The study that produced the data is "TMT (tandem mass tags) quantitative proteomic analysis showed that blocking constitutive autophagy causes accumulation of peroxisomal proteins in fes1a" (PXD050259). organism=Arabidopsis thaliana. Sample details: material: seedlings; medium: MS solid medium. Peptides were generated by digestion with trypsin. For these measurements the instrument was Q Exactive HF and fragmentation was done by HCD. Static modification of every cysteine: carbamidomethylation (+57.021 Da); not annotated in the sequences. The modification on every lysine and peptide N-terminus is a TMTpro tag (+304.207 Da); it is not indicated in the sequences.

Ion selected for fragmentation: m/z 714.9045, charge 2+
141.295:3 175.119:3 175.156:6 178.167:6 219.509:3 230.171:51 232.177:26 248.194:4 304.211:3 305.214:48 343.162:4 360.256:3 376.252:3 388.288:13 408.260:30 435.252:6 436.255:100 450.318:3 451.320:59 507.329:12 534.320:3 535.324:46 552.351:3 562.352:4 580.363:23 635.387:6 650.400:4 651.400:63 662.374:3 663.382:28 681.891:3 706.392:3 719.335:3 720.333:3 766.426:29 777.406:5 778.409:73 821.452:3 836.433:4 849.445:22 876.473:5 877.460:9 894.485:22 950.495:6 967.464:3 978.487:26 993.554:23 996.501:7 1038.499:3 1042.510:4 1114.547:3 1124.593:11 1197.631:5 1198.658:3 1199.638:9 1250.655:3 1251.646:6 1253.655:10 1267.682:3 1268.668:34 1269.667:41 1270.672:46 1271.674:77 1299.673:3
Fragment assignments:
mz,ion
305.214,whole tag
343.162,int(VQD)
408.260,a1
436.255,b1
451.320,y1
507.329,a2
535.324,b2
562.352,y2-H2O
580.363,y2
635.387,a3
651.400,y3
663.382,b3
706.392,parent-NH3^2
766.426,y4
778.409,b4
821.452,a5
849.445,b5
876.473,y5-H2O
877.460,y5-NH3
894.485,y5
950.495,a6
978.487,b6
993.554,y6
Plausible peptides: {"MVQDAEK": "near certain"}
Modifications: only the fixed ones; Precursor error: +0.4 ppm; Explained intensity: 60%; Measured neutral mass: 1427.794 Da; Order taken from the database: none